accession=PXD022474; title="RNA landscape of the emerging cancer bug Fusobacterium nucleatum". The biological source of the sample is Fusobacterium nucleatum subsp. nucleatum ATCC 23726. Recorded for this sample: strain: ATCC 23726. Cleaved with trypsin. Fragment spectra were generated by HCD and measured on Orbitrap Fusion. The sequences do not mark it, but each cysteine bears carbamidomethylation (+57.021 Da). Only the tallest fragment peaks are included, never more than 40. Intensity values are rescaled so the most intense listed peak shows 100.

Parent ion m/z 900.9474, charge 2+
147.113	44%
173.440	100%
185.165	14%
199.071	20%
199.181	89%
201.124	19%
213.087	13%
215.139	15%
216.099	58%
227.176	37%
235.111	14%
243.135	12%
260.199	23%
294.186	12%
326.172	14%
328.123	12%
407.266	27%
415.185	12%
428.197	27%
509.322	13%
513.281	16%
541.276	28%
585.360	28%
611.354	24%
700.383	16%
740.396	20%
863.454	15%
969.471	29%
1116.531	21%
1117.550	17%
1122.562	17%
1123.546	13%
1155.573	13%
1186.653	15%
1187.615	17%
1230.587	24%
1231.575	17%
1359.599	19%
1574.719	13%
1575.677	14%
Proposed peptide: LISQENFNDEGFFIK
Probability: 99%
Explained intensity: 39%
Precursor neutral mass: 1799.880 Da
Residues whose order the peaks leave open: S3-Q4, N8-D9, G11-F12
Peak identities:
147.113	44% [y1]
173.440	100% [?]
185.165	14% [?]
199.071	20% [?]
199.181	89% [a2]
201.124	19% [?]
213.087	13% [?]
215.139	15% [?]
216.099	58% [?]
227.176	37% [b2]
235.111	14% [?]
243.135	12% [?]
260.199	23% [y2]
294.186	12% [?]
326.172	14% [?]
328.123	12% [?]
407.266	27% [y3]
415.185	12% [?]
428.197	27% [?]
509.322	13% [?]
513.281	16% [?]
541.276	28% [?]
585.360	28% [?]
611.354	24% [y5]
700.383	16% [?]
740.396	20% [y6]
863.454	15% [?]
969.471	29% [y8]
1116.531	21% [y9]
1117.550	17% [?]
1122.562	17% [?]
1123.546	13% [?]
1155.573	13% [?]
1186.653	15% [?]
1187.615	17% [?]
1230.587	24% [y10]
1231.575	17% [?]
1359.599	19% [y11]
1574.719	13% [y13]
1575.677	14% [?]